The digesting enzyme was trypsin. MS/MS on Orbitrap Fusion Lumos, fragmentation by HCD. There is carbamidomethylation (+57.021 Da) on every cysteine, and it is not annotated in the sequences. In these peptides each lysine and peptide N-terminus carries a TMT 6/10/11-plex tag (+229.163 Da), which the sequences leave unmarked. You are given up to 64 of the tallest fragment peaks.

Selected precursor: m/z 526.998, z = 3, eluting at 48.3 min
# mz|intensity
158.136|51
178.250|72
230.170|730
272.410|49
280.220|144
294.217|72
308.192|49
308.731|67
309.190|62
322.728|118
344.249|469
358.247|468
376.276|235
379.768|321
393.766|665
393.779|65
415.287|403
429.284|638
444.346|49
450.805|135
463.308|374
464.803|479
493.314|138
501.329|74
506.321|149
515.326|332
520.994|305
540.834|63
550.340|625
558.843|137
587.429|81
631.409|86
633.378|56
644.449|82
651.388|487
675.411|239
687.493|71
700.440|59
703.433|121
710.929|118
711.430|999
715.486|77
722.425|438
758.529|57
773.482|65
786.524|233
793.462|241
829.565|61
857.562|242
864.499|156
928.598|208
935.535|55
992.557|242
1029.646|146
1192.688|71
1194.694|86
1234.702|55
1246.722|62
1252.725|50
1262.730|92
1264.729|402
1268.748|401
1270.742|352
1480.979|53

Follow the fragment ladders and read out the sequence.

Precursor: m/z 526.998; charge: 3+; neutral mass: 1577.972 Da.

Stepping through the y ions from the C-terminus, beginning from water plus a proton (19.018):
y1 376.276: +357.258 = K(+229.16)
y2 463.308: +87.032 = S
y3 550.340: +87.032 = S
y4 651.388: +101.048 = T
y5 722.425: +71.037 = A
y6 793.462: +71.037 = A
y7 864.499: +71.037 = A
y8 935.535: +71.036 = A
y9 992.557: +57.022 = G
The whole peptide (MH+) lies 586.42 above the last y ion, matching K(+229.16) with the terminal +229.16

b series from the N-terminal end, starting value H+ (1.007):
b1 587.429: +586.422 = K(+229.16) with the terminal +229.16
b2 644.449: +57.020 = G
b3 715.486: +71.037 = A
b4 786.524: +71.038 = A
b5 857.562: +71.038 = A
b6 928.598: +71.036 = A
b7 1029.646: +101.048 = T
Delta (MH+ - H2O - last b): 531.32 = an open gap

The sequence assigned to this spectrum is KGAAAATSSK, and its computed mass is 1577.971 Da.

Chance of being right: 0.99
Marked peaks:
ion	m/z
cleaved tag	230.170
b4++	393.766
b5++	429.284
y3	550.340
y4	651.388
b6++	464.803
b3++	358.247
y5	722.425
y2	463.308
b7++	515.326
parent-H2O+++	520.994
y9	992.557
b5	857.562
y6	793.462
y1	376.276
b4	786.524
b6	928.598
y7	864.499
b7-H2O++	506.321
b7	1029.646
b8++	558.843
b2++	322.728
b2	644.449
b1	587.429
b3	715.486
b1++	294.217
a3	687.493
a5	829.565
a4	758.529
y4-H2O	633.378
y8	935.535